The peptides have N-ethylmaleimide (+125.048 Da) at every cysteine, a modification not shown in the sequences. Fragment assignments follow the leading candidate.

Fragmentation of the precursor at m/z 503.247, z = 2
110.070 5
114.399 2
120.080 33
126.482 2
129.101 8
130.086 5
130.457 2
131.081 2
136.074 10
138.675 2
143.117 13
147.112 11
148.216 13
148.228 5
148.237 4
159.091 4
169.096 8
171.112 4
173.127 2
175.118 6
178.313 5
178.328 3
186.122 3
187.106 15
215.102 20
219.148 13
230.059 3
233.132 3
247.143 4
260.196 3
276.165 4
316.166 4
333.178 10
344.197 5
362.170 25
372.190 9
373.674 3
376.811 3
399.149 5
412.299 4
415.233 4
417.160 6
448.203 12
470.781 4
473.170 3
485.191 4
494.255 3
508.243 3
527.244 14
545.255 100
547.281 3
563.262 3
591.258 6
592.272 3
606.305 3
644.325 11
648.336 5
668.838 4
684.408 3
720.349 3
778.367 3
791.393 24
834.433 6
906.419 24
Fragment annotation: 147.112 y1 | 333.178 y3 | 448.203 y4 | 545.255 y5 | 644.325 y6 | 791.393 y7 | 906.419 y8 | 215.102 b2 | 362.170 b3 | 129.101 y1-H2O | 130.086 y1-NH3 | 527.244 y5-H2O | 187.106 a2 | 219.148 FV-CO internal | 247.143 FV internal | 344.197 FVP internal | 399.149 PN[+0.9840]GE internal | 120.080 imm F
Proposed peptide: VDFVPN[+0.9840]GEK, secure
PTMs: deamidation on N6; Elemental formula: C45H68N10O16; Monoisotopic mass: 1004.4815 Da; From protein: Nicotinate phosphoribosyltransferase (FGENESH: predicted gene_12.200, A0A0K3CKI7)

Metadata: Organisms in this study: Yarrowia lipolytica and Rhodotorula toruloides. Experimental condition: strain: IFO0880; material: cells; method: label-free data-dependent acquisition, Orbitrap Fusion Lumos. Digestion: trypsin. Fragmented using HCD.